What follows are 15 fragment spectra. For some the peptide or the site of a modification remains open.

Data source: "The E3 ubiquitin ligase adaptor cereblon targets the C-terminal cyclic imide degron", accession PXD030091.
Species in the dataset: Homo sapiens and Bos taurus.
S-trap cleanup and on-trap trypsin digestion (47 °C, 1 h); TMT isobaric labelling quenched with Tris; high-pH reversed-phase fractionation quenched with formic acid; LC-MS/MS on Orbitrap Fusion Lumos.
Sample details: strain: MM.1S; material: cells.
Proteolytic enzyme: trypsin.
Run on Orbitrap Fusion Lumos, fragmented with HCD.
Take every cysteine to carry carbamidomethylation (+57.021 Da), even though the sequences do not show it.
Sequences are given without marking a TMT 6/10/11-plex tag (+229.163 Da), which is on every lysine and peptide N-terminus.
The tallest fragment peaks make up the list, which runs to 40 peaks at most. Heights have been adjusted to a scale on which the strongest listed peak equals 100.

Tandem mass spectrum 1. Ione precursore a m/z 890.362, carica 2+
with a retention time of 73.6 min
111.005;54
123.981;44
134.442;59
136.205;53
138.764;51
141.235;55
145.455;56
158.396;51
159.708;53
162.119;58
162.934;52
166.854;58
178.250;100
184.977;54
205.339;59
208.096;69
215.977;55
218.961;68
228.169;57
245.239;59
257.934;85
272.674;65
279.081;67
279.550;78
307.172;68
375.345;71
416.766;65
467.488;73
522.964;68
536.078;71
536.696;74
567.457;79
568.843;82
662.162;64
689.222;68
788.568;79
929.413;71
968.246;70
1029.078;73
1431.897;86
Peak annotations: none
First choice: not identified

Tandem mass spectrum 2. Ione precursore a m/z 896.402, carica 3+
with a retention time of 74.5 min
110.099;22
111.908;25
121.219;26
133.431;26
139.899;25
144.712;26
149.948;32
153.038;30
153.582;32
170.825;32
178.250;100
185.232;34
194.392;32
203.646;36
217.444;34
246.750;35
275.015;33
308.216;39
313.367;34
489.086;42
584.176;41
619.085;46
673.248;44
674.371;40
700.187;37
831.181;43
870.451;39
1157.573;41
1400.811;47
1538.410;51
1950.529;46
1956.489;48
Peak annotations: none
First choice: unassigned

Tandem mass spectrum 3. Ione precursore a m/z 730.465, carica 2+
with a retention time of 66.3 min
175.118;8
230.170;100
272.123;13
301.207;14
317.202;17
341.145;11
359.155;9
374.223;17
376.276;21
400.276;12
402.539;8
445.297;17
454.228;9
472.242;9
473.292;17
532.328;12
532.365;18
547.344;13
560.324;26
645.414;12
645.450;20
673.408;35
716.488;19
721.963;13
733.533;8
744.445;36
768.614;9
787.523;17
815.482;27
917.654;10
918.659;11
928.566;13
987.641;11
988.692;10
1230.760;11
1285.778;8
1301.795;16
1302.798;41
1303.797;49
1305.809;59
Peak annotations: none
First choice: no peptide assigned

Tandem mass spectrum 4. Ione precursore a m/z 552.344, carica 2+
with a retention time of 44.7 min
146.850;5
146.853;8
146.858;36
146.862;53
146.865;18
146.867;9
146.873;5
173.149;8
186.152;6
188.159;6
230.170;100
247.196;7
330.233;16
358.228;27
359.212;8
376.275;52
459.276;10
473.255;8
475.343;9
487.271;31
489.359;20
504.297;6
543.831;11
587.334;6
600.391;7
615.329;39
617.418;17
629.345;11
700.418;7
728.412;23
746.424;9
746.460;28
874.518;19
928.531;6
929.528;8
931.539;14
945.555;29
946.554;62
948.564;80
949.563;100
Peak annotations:
y1 +K 376.28
y2 +L 489.36
y4 +GA 617.42
y5 +E 746.46
b2 +AG 358.23
b3 +E 487.27
b5 +GA 615.33
b6 +L 728.41
y4-NH3 600.39
a2 330.23
a3 459.28
a5 587.33
a6 700.42
p-NH3++ 543.83
whole tag 230.17
First choice: AGEGALK (70%)

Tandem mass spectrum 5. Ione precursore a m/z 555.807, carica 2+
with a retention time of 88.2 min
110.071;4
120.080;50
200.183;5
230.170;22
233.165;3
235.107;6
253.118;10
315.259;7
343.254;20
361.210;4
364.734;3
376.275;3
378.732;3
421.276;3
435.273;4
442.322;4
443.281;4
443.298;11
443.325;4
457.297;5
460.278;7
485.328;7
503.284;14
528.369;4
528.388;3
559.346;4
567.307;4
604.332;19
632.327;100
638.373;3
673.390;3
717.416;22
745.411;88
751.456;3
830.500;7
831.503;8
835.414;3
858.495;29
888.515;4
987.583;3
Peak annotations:
y2 +FS 253.12
b1 +I 343.25
b2 +C 503.28
b3 +E 632.33
b4 +L 745.41
b5 +L 858.50
y2-H2O 235.11
a1 315.26
a3 604.33
a4 717.42
a5 830.50
F immonium 120.08
whole tag 230.17
First choice: ICELLFS (75%)

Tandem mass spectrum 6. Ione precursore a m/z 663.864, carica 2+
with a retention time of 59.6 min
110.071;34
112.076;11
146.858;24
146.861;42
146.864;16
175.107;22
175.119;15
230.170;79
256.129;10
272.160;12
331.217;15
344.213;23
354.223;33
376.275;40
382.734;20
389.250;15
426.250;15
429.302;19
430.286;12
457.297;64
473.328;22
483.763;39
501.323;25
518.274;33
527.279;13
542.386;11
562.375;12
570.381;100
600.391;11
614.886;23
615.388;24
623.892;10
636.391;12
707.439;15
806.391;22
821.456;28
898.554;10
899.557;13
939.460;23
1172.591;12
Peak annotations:
y1 +R 175.12
b1 +T 331.22
b2 +V 430.29
whole tag 230.17
First choice: TVSGPGTPEPR (80%)

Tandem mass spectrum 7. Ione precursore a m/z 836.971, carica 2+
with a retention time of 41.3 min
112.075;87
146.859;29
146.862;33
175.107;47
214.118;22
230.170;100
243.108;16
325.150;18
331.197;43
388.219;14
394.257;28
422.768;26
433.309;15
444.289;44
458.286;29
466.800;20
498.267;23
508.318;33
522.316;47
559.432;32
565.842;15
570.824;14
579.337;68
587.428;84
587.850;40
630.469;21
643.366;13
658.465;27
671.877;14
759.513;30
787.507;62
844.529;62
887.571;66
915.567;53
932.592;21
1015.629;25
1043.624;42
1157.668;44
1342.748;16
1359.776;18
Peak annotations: none
First choice: no peptide assigned

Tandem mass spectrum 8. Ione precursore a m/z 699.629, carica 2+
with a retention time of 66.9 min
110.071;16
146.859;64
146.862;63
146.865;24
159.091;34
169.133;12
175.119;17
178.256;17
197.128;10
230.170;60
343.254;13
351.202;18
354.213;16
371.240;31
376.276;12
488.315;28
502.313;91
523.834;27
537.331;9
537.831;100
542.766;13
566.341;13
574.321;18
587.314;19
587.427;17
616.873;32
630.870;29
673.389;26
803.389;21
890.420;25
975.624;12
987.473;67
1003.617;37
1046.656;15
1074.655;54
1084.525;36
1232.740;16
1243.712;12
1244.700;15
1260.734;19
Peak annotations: none
First choice: unknown

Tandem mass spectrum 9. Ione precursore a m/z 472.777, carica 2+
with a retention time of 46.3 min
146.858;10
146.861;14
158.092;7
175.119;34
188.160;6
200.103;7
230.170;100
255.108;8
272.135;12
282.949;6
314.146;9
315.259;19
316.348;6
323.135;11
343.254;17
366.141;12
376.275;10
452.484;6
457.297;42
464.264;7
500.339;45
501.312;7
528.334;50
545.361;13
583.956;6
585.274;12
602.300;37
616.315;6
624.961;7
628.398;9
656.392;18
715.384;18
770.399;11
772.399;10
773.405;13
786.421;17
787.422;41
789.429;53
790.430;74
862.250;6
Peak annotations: none
First choice: no confident match

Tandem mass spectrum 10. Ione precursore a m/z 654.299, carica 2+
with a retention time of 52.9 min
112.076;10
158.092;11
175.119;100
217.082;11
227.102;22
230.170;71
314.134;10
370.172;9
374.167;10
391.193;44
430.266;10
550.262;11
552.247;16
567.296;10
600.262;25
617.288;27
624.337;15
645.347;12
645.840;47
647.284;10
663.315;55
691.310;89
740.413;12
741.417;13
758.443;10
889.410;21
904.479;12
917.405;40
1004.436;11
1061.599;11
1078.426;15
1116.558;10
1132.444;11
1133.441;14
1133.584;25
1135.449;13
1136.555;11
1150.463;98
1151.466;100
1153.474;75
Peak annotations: none
First choice: no reliable match

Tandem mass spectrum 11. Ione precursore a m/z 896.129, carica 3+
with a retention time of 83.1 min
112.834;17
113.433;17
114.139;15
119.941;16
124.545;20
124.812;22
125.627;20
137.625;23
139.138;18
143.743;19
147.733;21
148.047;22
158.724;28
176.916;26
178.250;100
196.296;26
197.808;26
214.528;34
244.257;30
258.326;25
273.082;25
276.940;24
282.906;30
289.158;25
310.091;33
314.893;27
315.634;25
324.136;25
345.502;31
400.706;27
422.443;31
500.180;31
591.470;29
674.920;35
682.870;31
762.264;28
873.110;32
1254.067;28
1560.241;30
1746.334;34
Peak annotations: none
First choice: unknown

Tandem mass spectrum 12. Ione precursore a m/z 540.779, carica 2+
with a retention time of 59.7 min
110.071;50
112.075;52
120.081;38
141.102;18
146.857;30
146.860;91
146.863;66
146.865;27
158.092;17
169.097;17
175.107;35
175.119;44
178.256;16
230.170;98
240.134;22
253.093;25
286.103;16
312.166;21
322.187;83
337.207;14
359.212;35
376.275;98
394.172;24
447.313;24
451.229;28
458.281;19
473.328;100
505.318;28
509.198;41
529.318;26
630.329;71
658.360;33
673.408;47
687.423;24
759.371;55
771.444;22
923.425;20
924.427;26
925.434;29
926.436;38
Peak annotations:
y1 +R 175.12
y2 +F 322.19
y3 +E 451.23
b1 +E 359.21
b2 +V 458.28
b4 +GD 630.33
b5 +E 759.37
y1-NH3 158.09
F immonium 120.08
whole tag 230.17
First choice: EVGDEFR (90%)
Chemical formula: C44[13C]4H74N11[15N]O16
Residues the ladder does not order: G3-D4

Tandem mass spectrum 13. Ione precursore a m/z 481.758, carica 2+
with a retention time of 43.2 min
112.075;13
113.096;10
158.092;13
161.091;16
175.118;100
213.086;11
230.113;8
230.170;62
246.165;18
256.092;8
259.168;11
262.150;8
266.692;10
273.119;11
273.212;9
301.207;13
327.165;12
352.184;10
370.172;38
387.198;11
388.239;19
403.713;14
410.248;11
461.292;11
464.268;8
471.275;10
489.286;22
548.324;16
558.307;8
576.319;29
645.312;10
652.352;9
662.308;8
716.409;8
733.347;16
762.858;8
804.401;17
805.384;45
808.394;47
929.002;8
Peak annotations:
y1 +R 175.12
y3 +PD 387.20
y6 +STS 662.31
b1 +A 301.21
b2 +S 388.24
b3 +T 489.29
b4 +S 576.32
y1-NH3 158.09
y2-NH3 273.12
y3-NH3 370.17
b3-H2O 471.28
b4-H2O 558.31
a1 273.21
a3 461.29
a4 548.32
internal-PD 213.09
whole tag 230.17
First choice: ASTSPDR (80%)

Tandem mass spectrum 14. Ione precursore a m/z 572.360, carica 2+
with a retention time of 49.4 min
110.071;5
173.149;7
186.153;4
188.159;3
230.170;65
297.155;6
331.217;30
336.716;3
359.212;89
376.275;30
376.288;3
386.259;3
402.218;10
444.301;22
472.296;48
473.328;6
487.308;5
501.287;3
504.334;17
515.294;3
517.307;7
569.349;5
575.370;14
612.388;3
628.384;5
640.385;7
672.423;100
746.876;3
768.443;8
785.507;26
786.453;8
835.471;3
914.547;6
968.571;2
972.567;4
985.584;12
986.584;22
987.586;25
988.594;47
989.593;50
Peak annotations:
y1 +K 376.28
y3 +AG 504.33
y4 +A 575.37
y5 +P 672.42
y5++ 336.72
y6 +L 785.51
b1 +E 359.21
b2 +L 472.30
b3 +P 569.35
b4 +A 640.39
b6 +AG 768.44
y3-NH3 487.31
a1 331.22
a2 444.30
a4 612.39
internal-PAAG 297.16
whole tag 230.17
First choice: ELPAAGK (85%)
Chemical formula: C46[13C]8H92N10[15N]2O14
Residues the ladder does not order: A5-G6

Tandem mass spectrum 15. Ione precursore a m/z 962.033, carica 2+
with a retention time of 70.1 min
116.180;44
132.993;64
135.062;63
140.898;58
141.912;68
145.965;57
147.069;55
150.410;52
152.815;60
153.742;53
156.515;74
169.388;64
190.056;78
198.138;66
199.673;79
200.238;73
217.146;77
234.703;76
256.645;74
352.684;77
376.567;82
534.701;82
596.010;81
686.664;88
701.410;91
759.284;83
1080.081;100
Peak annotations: none
First choice: not identified